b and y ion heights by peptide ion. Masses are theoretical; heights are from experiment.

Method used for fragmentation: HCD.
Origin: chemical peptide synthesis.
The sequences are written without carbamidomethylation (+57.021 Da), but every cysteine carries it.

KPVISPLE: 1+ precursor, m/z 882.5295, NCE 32
226.15 <16> = b2
325.22 <35> = b3
358.20 <34> = y3
438.31 <53> = b4
445.23 <24> = y4
525.34 <100> = b5
622.39 <10> = b6
657.38 <10> = y6
735.48 <14> = b7
754.43 <13> = y7

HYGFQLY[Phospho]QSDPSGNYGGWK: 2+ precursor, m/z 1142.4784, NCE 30
301.13 <54> = b2
333.19 <4> = y2
358.15 <7> = b3
390.21 <6> = y3
447.24 <21> = y4
505.22 <14> = b4
610.30 <15> = y5
633.28 <22> = b5
746.36 <8> = b6
781.36 <7> = y7
965.45 <100> = y9
989.39 <13> = b7
1080.47 <6> = y10
1167.51 <7> = y11
1319.51 <54> = b10

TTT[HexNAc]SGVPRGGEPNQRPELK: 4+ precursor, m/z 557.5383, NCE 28
147.11 <4> = y1
203.10 <25> = b2
260.20 <13> = y2
491.28 <14> = y8++
574.31 <3> = y16+++
675.68 <100> = y17+++
739.40 <15> = y13++
788.93 <2> = y14++
817.44 <21> = y15++
860.96 <35> = y16++
981.55 <2> = y8